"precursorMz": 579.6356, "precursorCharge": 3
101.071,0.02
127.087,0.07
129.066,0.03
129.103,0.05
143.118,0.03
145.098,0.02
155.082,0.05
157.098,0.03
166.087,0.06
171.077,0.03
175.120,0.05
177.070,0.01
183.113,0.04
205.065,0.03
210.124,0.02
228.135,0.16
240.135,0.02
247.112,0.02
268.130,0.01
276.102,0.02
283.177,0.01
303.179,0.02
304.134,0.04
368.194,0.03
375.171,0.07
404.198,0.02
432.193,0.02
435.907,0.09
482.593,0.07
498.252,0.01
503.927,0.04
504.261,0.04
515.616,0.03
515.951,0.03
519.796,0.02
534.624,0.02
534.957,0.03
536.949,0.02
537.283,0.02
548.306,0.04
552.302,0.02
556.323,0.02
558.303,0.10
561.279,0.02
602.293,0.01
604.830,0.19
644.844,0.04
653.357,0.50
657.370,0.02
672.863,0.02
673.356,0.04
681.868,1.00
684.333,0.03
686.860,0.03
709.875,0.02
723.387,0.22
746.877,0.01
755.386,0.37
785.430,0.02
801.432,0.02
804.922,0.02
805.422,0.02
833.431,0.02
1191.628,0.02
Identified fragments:
mz,ion
101.071,a2
127.087,int. GP-28
129.066,b2
129.103,int. GV-28
155.082,int. GP
157.098,int. GV
171.077,int. P(ox)G
175.120,y1
177.070,int. M(ox)G-28
205.065,int. M(ox)G
210.124,b3-18
228.135,b3
247.112,int. VM(ox)
268.130,int. GPP(ox)
304.134,int. GVM(ox)
368.194,b5-64
375.171,b4
404.198,a5
432.193,b5
503.927,y16^3+
504.261,y16^3+ iso1
519.796,y11^2+
536.949,y17^3+
537.283,y17^3+ iso1
548.306,y12^2+
556.323,y6
558.303,p-64^3+
604.830,y13^2+
644.844,y14-17^2+
653.357,y14^2+
657.370,y7
672.863,y15-18^2+
673.356,y15-17^2+
681.868,y15^2+
723.387,y16-64^2+
746.877,y16-17^2+
755.386,y16^2+
785.430,y9
801.432,y18-64^2+
804.922,y17^2+
805.422,y17^2+ iso1
833.431,y18^2+
1191.628,y13-17
Top candidate: AGVM(ox)GPP(ox)GPRGATGPAGVR (strong, 90%)
Elemental formula: C72H121N25O23S
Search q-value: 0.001
Measured neutral mass: 1735.885 Da
Stretches of unproven order: P9-R10, G11-A12, G14-V18

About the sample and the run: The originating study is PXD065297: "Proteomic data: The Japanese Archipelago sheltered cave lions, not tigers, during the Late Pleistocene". Large felid subfossils from the Japanese Archipelago, long assumed to be tigers, were examined by ancient DNA, palaeoproteomics and radiocarbon dating to resolve their identity. Palaeoproteomics checked ancient bone peptides for lion- or tiger-diagnostic variants, using reference proteomes generated from bones of a modern museum lion and tiger; these runs are the modern reference specimens. Recorded for this sample: organism: Panthera leo; material: bone; setting: modern museum specimen; extract: ammonium bicarbonate extraction, trypsin digestion. The proteins underwent trypsin digestion. Instrument: Orbitrap Exploris 480, HCD.